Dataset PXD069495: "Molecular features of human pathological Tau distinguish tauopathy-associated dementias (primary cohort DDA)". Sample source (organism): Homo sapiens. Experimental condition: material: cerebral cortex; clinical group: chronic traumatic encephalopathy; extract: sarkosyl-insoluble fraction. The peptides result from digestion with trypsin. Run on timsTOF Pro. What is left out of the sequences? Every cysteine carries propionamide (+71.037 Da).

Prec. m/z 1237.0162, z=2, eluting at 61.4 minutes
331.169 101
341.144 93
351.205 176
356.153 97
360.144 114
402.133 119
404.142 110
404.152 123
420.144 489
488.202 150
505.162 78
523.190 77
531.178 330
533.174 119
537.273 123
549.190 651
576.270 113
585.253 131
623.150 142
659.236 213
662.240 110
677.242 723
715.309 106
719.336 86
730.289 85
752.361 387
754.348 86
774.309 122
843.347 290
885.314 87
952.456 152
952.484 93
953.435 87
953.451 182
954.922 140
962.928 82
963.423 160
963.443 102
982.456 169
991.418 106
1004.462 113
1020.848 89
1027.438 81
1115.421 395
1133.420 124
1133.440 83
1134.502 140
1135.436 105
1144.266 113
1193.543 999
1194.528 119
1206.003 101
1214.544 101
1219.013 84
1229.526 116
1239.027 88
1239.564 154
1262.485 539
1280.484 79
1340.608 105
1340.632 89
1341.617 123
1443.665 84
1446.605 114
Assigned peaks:
351.205,y3
360.144,internal-ETE
402.133,b3-H2O
420.144,b3
488.202,internal-ETEQ
531.178,b4-H2O
537.273,y5
549.190,b4
659.236,b5-H2O
677.242,b5
752.361,y7
774.309,b6
885.314,b7-H2O
962.928,y17++
963.423,y17++ 13C
982.456,y9
1027.438,y18++
1115.421,b9-H2O
1133.440,b9
1193.543,y11
1262.485,b10-H2O
1280.484,b10
1340.608,y12
1341.617,y12 13C
Best candidate: (ac)-M(ox)ETEQPEETFPNTETNGEFGK
Assignment confidence: 99%
Other possibilities: n/a
Modifications: acetylation on the N-terminus and oxidation on M1 | Chemical formula: C104H153N25O43S | Calculated monoisotopic mass: 2472.0275 Da | Bond coverage: 10 of 20 | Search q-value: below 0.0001 | Protein: Heterogeneous nuclear ribonucleoprotein K (HNRNPK, P61978) | Protein's organism: Homo sapiens | Order taken from the database: M1-T3, E7-T9, P11-N12, T13-E14, T15-N16, G17-E18, F19-K21